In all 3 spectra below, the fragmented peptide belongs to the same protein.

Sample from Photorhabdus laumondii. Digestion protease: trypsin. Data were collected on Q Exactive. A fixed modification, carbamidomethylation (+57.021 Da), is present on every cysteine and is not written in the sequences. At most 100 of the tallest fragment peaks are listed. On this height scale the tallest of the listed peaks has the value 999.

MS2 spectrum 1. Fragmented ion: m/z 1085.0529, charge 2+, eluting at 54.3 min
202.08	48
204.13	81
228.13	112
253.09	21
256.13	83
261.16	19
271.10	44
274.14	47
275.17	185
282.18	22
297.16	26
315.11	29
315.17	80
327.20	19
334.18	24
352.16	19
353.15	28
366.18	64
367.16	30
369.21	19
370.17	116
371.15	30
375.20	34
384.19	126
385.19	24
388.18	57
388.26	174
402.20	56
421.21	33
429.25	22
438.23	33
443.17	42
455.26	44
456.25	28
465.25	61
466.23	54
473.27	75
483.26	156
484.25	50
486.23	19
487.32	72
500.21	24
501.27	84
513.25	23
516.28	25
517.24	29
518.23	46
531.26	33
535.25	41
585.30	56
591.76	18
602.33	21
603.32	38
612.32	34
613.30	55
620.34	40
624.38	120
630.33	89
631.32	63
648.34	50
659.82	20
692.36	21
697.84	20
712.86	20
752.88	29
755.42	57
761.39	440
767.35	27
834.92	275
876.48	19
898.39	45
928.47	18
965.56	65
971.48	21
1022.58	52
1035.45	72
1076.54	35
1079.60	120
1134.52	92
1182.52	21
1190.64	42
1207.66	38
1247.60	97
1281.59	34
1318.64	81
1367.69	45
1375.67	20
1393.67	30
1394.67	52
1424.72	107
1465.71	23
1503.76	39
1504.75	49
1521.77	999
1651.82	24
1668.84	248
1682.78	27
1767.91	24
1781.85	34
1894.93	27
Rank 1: LNSSVFPGCQGGPLMHVIAGK (prob. 99%)
Matched peaks: [(202.08, "int. NS"), (204.13, "y2"), (228.13, "b2"), (256.13, "int. SSV-H2O"), (274.14, "int. SSV"), (275.17, "y3"), (297.16, "b3-H2O"), (315.11, "int. PGC"), (315.17, "b3"), (334.18, "int. SVF"), (384.19, "b4-H2O"), (385.19, "b4-H2O M+1"), (388.18, "int. NSSV"), (388.26, "y4"), (402.20, "b4"), (421.21, "int. SSVF"), (443.17, "int. PGCQ"), (473.27, "a5"), (483.26, "b5-H2O"), (487.32, "y5"), (501.27, "b5"), (620.34, "a6"), (624.38, "y6"), (630.33, "b6-H2O"), (648.34, "b6"), (712.86, "y14^2"), (752.88, "y15-NH3^2"), (755.42, "y7"), (761.39, "y15^2"), (834.92, "y16^2"), (965.56, "y9"), (1022.58, "y10"), (1076.54, "precursor-NH3^2"), (1079.60, "y11"), (1190.64, "y12-NH3"), (1207.66, "y12"), (1367.69, "y13"), (1424.72, "y14"), (1504.75, "y15-NH3"), (1521.77, "y15"), (1651.82, "y16-NH3"), (1668.84, "y16"), (1682.78, "b16"), (1767.91, "y17"), (1781.85, "b17"), (1894.93, "b18")]

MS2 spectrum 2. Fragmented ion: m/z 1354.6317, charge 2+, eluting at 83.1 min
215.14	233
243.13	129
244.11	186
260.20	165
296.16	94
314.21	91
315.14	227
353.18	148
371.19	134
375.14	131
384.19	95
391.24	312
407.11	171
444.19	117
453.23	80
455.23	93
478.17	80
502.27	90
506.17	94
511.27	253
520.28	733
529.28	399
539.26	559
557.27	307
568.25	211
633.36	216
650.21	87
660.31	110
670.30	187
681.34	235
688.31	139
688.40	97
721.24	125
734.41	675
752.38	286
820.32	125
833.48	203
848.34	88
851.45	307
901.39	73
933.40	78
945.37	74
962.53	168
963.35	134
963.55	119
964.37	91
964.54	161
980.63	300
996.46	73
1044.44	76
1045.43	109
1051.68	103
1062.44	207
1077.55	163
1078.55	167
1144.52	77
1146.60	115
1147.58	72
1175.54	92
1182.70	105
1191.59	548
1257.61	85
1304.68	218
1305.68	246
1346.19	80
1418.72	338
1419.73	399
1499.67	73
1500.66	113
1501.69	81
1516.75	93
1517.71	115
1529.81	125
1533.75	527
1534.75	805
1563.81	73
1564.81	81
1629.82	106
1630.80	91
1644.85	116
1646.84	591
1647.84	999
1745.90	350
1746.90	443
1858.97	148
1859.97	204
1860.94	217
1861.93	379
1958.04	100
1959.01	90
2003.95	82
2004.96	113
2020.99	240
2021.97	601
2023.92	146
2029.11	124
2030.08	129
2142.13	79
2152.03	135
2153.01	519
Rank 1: ELAGWMCDVLDNINDEVTIEMIK (prob. 99%)
Matched peaks: [(215.14, "a2"), (243.13, "b2"), (244.11, "int. GW"), (260.20, "y2"), (296.16, "b3-H2O"), (314.21, "int. VTI"), (315.14, "int. AGW"), (353.18, "b4-H2O"), (371.19, "b4"), (375.14, "int. CDV"), (391.24, "y3"), (407.11, "int. MCD"), (502.27, "y4-H2O"), (506.17, "int. MCDV"), (520.28, "y4"), (529.28, "a5"), (539.26, "b5-H2O"), (557.27, "b5"), (633.36, "y5"), (660.31, "a6"), (670.30, "b6-H2O"), (688.31, "b6"), (734.41, "y6"), (833.48, "y7"), (848.34, "b7"), (945.37, "b8-H2O"), (962.53, "y8"), (1044.44, "b9-H2O"), (1062.44, "b9"), (1077.55, "y9"), (1078.55, "y9 M+1"), (1175.54, "b10"), (1191.59, "y10"), (1304.68, "y11"), (1305.68, "y11 M+1"), (1418.72, "y12"), (1419.73, "y12 M+1"), (1499.67, "b13-H2O"), (1500.66, "b13-NH3"), (1533.75, "y13"), (1534.75, "y13 M+1"), (1629.82, "y14-NH3"), (1630.80, "y14-NH3 M+1"), (1646.84, "y14"), (1647.84, "y14 M+1"), (1745.90, "y15"), (1746.90, "y15 M+1"), (1860.94, "y16"), (1861.93, "y16 M+1"), (2003.95, "y17-NH3"), (2004.96, "y17-NH3 M+1"), (2152.03, "y18")]

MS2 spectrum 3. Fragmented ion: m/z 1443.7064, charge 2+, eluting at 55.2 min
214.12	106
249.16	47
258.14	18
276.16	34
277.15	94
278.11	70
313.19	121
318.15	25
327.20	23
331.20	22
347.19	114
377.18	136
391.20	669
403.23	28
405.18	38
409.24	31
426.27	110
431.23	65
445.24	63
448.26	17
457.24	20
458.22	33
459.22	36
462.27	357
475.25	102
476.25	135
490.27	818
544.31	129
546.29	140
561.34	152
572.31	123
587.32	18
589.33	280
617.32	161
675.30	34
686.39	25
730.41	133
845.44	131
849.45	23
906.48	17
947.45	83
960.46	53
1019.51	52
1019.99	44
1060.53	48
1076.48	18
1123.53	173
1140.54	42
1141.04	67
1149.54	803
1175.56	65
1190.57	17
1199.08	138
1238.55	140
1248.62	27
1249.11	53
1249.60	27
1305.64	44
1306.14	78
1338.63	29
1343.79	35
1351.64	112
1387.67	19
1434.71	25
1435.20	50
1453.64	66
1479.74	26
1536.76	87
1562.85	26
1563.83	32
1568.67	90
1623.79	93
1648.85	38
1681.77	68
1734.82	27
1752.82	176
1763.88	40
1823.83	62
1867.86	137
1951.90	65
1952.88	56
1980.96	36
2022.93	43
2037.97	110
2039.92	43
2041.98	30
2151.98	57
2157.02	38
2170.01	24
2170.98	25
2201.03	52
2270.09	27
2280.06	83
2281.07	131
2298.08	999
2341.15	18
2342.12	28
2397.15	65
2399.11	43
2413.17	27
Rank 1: LYNVVPYGIDESGKIDYDDIAAQAEK (prob. 99%)
Matched peaks: [(214.12, "int. NV"), (249.16, "a2"), (258.14, "y2-H2O"), (276.16, "y2"), (277.15, "b2"), (278.11, "int. YN"), (313.19, "int. NVV"), (318.15, "int. PYG"), (347.19, "y3"), (377.18, "int. YNV"), (391.20, "b3"), (431.23, "int. PYGI"), (457.24, "y4-H2O"), (458.22, "y4-NH3"), (462.27, "a4"), (475.25, "y4"), (476.25, "int. YNVV"), (490.27, "b4"), (546.29, "y5"), (561.34, "a5"), (572.31, "b5-NH3"), (589.33, "b5"), (617.32, "y6"), (675.30, "int. PYGIDE"), (686.39, "b6"), (730.41, "y7"), (845.44, "y8"), (849.45, "b7"), (906.48, "b8"), (960.46, "y9"), (1123.53, "y10"), (1140.54, "y21-H2O^2"), (1141.04, "y21-NH3^2"), (1149.54, "y21^2"), (1190.57, "y22-NH3^2"), (1199.08, "y22^2"), (1238.55, "y11"), (1248.62, "y23^2"), (1249.11, "y23^2 M+1"), (1249.60, "y23^2 M+2"), (1305.64, "y24^2"), (1306.14, "b24^2"), (1351.64, "y12"), (1434.71, "precursor-H2O^2"), (1435.20, "precursor-NH3^2"), (1479.74, "y13"), (1536.76, "y14"), (1623.79, "y15"), (1648.85, "b15"), (1734.82, "y16-H2O"), (1752.82, "y16"), (1763.88, "b16"), (1867.86, "y17"), (1980.96, "y18"), (2037.97, "y19"), (2041.98, "b18"), (2157.02, "b19"), (2201.03, "y20"), (2270.09, "b20"), (2280.06, "y21-H2O"), (2281.07, "y21-NH3"), (2298.08, "y21"), (2397.15, "y22")]

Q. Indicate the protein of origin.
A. Serine hydroxymethyltransferase (glyA, Q7N216).

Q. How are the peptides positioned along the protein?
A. LYNVVPYGIDESGKIDYDDIAAQAEK (139-164), LNSSVFPGCQGGPLMHVIAGK (252-272), ELAGWMCDVLDNINDEVTIEMIK (381-403).

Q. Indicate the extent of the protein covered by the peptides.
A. 17% of the sequence (70 out of 417 residues).